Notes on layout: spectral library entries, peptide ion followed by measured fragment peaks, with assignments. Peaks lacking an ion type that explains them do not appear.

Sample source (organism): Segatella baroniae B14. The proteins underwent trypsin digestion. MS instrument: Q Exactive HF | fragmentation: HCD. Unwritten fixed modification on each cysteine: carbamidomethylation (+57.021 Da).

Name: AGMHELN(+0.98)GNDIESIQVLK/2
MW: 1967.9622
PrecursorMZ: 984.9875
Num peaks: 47
147.1126 15 y1
228.1334 7 internal QV
260.1965 26 y2
267.1087 16 internal HE
329.1804 9 internal SIQ
359.2645 15 y3
369.1698 34 a4
397.1646 46 b4
470.2976 14 y4-NH3
487.3232 31 y4
498.2124 30 a5
520.7097 12 b10++
526.2070 100 b5
568.2505 7 b11-H2O++
577.2493 7 b11++
600.4040 10 y5
611.2971 21 a6
639.2908 73 b6
641.7701 11 b12++
676.2811 30 b13-H2O++
685.2880 17 b13++
687.4397 25 y6
732.8251 9 b14-H2O++
754.3167 35 b7
805.8588 7 b15++
811.3373 7 b8
816.4889 15 y7
855.4360 42 y15++
925.3827 8 b9
929.5728 16 y8
975.9811 19 prec-H2O++
1040.4086 30 b10
1044.5930 8 y9
1153.4932 23 b11
1158.6412 8 y10
1215.6559 42 y11
1282.5345 24 b12
1330.6844 94 y12
1351.5641 24 b13-H2O
1369.5648 16 b13
1443.7668 57 y13
1464.6423 18 b14-H2O
1482.6537 18 b14
1554.8005 8 y14-H2O
1572.8116 28 y14
1610.7104 17 b15
1709.7805 15 b16
Reliability: 0.99

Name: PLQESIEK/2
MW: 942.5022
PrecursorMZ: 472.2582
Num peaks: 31
70.0658 100 imm. P
84.0449 9 imm. E-H2O
84.0813 18 imm. K-NH3
86.0970 94 imm. L/I
101.0714 7 imm. Q
102.0552 7 imm. E
129.1023 24 y1-H2O
130.0865 14 y1-NH3
147.1129 19 y1
173.1289 2 internal SI-CO
183.1492 60 a2
201.1244 2 internal SI
211.1442 16 b2
242.1506 4 internal LQ
258.1099 4 internal QE
258.1459 11 y2-H2O
276.1550 8 y2
339.2031 8 b3
345.1403 3 internal QES
389.2404 3 y3
458.2271 2 internal LQES
468.2451 3 b4
476.2710 10 y4
537.2698 3 b5-H2O
555.2761 4 b5
605.3151 10 y5
715.3621 6 y6-H2O
716.3479 14 y6-NH3
733.3723 23 y6
780.3820 3 b7-NH3
846.4583 15 y7
Reliability: 0.99